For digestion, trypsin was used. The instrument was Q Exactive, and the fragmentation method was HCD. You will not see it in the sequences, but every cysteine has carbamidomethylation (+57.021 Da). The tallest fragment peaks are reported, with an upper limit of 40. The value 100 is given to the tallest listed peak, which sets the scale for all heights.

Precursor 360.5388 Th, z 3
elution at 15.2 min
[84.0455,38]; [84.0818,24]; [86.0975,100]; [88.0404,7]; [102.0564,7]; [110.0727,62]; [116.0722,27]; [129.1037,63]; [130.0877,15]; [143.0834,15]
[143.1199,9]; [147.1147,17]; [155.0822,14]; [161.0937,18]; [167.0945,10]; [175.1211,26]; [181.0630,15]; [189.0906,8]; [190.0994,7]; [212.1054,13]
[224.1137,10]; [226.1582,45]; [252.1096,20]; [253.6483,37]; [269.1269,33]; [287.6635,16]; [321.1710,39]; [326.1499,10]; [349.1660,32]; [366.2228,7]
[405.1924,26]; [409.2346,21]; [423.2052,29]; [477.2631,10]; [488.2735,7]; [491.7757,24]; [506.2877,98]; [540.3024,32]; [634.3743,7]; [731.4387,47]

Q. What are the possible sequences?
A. PGGHPKPPHR (99%)

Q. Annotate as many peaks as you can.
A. y4 506.2877; immonium H 110.0727; y6 731.4387; a4 321.1710; y4++ 253.6483; b4 349.1660; precursor++ 540.3024; y1 175.1211; immonium K-NH3 84.0818; y9++ 491.7757; y3 409.2346; internal GGH 252.1096; b6++ 287.6635; b2 155.0822; b3 212.1054; y6++ 366.2228